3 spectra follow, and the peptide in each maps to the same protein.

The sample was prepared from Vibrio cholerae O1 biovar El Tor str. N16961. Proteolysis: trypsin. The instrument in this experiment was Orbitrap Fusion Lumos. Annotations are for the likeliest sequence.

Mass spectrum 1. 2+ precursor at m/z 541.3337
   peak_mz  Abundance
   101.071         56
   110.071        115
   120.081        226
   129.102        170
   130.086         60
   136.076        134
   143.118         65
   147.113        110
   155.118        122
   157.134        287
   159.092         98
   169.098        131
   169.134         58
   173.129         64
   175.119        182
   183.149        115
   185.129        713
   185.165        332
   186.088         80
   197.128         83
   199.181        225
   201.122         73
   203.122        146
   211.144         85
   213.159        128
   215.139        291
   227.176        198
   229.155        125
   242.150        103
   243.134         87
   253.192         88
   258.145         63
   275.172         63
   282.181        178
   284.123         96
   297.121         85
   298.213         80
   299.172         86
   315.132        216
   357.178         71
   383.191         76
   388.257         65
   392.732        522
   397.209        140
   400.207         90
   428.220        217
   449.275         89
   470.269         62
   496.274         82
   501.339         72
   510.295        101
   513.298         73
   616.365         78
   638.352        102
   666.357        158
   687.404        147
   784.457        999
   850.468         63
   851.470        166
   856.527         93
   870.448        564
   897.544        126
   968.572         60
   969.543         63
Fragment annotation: 147.11 -> y1, 275.17 -> y2, 388.26 -> y3, 501.34 -> y4, 616.37 -> y5, 687.40 -> y6, 784.46 -> y7, 392.73 -> y7 2+, 897.54 -> y8, 449.28 -> y8 2+, 968.57 -> y9, 185.13 -> b2, 298.21 -> b3, 129.10 -> y1-H2O, 130.09 -> y1-NH3, 258.15 -> y2-NH3, 157.13 -> a2, 282.18 -> int. ALP, 284.12 -> int. PAD, 397.21 -> int. LPAD, 510.30 -> int. PADLL, 638.35 -> int. PADLLQ, 101.07 -> imm(Q)
Best candidate: LALPADLLQK
Reliability: 99%

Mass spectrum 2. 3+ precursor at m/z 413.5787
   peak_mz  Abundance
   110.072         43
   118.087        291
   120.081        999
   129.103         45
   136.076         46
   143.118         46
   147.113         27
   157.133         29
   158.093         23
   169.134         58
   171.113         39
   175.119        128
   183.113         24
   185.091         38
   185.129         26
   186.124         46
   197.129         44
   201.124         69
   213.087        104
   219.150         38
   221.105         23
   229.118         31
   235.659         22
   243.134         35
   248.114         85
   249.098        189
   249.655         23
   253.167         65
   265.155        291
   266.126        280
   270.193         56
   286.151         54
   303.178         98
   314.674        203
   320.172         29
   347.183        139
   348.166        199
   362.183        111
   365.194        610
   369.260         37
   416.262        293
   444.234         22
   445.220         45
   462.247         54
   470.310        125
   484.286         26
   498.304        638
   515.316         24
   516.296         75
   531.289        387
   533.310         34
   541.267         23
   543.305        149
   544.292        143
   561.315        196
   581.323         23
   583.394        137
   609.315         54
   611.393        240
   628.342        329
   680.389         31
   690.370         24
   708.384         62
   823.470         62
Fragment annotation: 175.12 -> y1, 303.18 -> y2, 416.26 -> y3, 531.29 -> y4, 628.34 -> y5, 314.67 -> y5 2+, 270.19 -> b2, 369.26 -> b3, 498.30 -> b4, 249.66 -> b4 2+, 611.39 -> b5, 823.47 -> b7, 158.09 -> y1-NH3, 286.15 -> y2-NH3, 253.17 -> b2-NH3, 470.31 -> a4, 583.39 -> a5
Best candidate: IRVELPDIQR
Reliability: 99%

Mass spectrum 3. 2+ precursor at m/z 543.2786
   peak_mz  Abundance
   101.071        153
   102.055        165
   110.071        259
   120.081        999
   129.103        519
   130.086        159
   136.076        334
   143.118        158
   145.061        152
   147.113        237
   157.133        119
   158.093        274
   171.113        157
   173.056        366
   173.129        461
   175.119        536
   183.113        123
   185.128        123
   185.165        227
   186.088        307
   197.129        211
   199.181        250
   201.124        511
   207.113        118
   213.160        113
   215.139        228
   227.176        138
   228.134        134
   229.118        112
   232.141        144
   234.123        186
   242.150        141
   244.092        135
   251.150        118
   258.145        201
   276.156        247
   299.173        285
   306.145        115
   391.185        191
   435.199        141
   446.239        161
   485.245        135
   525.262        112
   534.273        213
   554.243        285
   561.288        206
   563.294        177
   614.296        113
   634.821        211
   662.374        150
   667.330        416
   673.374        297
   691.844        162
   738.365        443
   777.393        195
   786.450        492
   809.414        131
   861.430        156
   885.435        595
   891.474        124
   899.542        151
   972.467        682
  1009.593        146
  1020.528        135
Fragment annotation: 147.11 -> y1, 276.16 -> y2, 391.19 -> y3, 554.24 -> y4, 667.33 -> y5, 738.37 -> y6, 885.44 -> y7, 972.47 -> y8, 201.12 -> b2, 129.10 -> y1-H2O, 130.09 -> y1-NH3, 258.15 -> y2-H2O, 183.11 -> b2-H2O, 173.13 -> a2, 534.27 -> precursor-H2O 2+, 306.15 -> int. SFA, 102.06 -> imm(E), 120.08 -> imm(F), 136.08 -> imm(Y)
Best candidate: ISFALYDEK
Reliability: 99%

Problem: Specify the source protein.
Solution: HD-GYP domain-containing protein (VC_2340, Q9KPM7).

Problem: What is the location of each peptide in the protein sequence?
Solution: IRVELPDIQR (30-39), ISFALYDEK (40-48), LALPADLLQK (231-240).

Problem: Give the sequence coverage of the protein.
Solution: Coverage by residue: 29 of 384 (8%).